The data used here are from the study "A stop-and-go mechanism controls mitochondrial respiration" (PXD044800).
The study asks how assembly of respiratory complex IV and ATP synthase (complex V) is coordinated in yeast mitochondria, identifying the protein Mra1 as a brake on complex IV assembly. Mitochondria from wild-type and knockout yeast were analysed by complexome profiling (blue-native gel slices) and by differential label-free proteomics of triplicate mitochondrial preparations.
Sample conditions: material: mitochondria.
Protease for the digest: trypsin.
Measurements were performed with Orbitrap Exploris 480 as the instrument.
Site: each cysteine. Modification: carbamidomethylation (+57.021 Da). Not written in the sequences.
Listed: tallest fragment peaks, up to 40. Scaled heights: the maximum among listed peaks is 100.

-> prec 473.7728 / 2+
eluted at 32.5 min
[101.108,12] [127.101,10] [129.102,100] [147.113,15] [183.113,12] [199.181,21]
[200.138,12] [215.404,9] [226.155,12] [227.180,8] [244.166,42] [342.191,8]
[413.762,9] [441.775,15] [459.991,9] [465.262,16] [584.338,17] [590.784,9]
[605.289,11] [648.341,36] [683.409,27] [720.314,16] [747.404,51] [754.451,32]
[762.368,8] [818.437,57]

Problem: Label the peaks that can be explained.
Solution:
101.108	a1
129.102	y1-H2O
147.113	y1
183.113	b2-NH3
200.138	b2
226.155	y2-H2O
244.166	y2
441.775	precursor-CH4SO++
465.262	precursor-NH3++
584.338	y6-CH4SO
648.341	y6
683.409	y7-CH4SO
747.404	y7
818.437	y8

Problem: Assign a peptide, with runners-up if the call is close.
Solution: KAVSGM(ox)LPK
Estimated confidence: almost certain, 99%